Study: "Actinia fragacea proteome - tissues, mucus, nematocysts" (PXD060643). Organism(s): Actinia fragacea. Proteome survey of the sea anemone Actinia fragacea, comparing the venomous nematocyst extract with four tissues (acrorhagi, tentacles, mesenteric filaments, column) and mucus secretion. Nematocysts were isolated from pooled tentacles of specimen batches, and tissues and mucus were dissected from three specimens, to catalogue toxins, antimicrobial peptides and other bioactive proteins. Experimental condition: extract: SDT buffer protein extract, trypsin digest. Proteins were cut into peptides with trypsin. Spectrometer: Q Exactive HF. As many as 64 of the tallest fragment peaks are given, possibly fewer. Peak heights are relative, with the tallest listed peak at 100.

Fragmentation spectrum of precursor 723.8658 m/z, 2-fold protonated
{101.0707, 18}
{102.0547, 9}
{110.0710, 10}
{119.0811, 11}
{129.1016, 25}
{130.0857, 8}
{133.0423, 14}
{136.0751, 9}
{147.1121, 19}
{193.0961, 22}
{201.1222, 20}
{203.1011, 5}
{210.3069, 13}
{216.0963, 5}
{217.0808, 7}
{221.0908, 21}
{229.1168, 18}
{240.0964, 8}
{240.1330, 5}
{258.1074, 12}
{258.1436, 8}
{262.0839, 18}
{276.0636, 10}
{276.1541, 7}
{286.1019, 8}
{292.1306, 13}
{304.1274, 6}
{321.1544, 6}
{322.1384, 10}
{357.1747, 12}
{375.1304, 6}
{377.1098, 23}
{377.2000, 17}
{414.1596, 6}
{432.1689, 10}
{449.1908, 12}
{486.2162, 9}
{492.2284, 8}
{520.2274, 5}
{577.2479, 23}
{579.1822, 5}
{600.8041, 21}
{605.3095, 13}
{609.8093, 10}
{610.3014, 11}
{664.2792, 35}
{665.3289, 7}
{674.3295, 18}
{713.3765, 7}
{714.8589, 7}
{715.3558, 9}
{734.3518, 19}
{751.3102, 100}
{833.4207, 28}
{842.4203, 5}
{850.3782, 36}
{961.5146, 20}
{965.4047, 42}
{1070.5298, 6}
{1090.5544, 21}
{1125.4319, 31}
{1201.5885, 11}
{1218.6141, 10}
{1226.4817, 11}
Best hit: VEQEKVELDTEK
Estimated probability: 90%
Elemental formula: C61H103N15O25 | Calculated mass: 1445.7250 Da | Precursor error: -5.5 ppm | Matched intensity: 41% | Cleavages seen: 11 of 11 | Measured neutral mass: 1445.717 Da | Order taken from the database: none
Peak assignments: y7 at 833.4207; y1-H2O at 129.1016; y10-H2O(2+) at 600.8041; y9 at 1090.5544; a2 at 201.1222; y8 at 961.5146; y1 at 147.1121; y6 at 734.3518; y11(2+) at 674.3295; b2 at 229.1168; Imm-Q at 101.0707; y3 at 377.2000; y5 at 605.3095; b3 at 357.1747; y10-NH3 at 1201.5885; y10 at 1218.6141; y10(2+) at 609.8093; b4 at 486.2162; Imm-E at 102.0547; precursor-NH3(2+) at 715.3558; y2-H2O at 258.1436; y4 at 492.2284; y1-NH3 at 130.0857; precursor-H2O(2+) at 714.8589; y11-H2O(2+) at 665.3289; b6 at 713.3765; y2 at 276.1541; b9 at 1070.5298; b7 at 842.4203